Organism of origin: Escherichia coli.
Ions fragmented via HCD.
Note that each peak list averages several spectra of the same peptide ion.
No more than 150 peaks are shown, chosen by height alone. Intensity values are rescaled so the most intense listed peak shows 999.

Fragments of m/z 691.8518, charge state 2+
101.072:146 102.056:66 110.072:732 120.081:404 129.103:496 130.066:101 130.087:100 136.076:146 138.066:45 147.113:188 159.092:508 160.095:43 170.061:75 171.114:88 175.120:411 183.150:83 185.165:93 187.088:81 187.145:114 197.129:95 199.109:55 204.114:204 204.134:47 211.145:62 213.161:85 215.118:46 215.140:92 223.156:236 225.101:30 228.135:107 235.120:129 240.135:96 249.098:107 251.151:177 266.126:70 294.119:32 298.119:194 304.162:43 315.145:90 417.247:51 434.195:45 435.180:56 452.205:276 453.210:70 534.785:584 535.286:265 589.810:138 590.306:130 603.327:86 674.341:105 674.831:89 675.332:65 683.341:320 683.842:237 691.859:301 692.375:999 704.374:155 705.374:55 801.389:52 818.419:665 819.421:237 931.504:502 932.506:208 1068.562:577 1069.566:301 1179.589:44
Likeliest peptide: WQHINTWLER
Confidence: almost certain
Elemental formula: C64H91N19O16
Share of listed intensity explained: 65%
Source protein: Outer membrane usher protein FimD (fimD, P30130)
Protein positions: 243-252
Taxon: Escherichia coli
Interpreted peaks: 175.12 -> y1, 304.16 -> y2, 417.25 -> y3, 603.33 -> y4, 704.37 -> y5, 818.42 -> y6, 931.50 -> y7, 1068.56 -> y8, 534.79 -> y8++, 315.15 -> b2, 452.21 -> b3, 801.39 -> y6-NH3, 1179.59 -> y9-NH3, 589.81 -> y9-H2O++, 298.12 -> b2-NH3, 434.20 -> b3-H2O, 435.18 -> b3-NH3, 683.34 -> parent-NH3++, 691.86 -> parent++, 223.16 -> HI-CO internal, 228.14 -> IN internal, 251.15 -> HI internal, 266.13 -> QH internal, 101.07 -> immonium Q, 102.06 -> immonium E, 110.07 -> immonium H, 159.09 -> immonium W, 160.10 -> immonium W M+1, 453.21 -> b3 M+1, 535.29 -> y8++ M+1, 590.31 -> y9-H2O++ M+1, 683.84 -> parent-NH3++ M+1, 705.37 -> y5 M+1, 819.42 -> y6 M+1, 932.51 -> y7 M+1, 1069.57 -> y8 M+1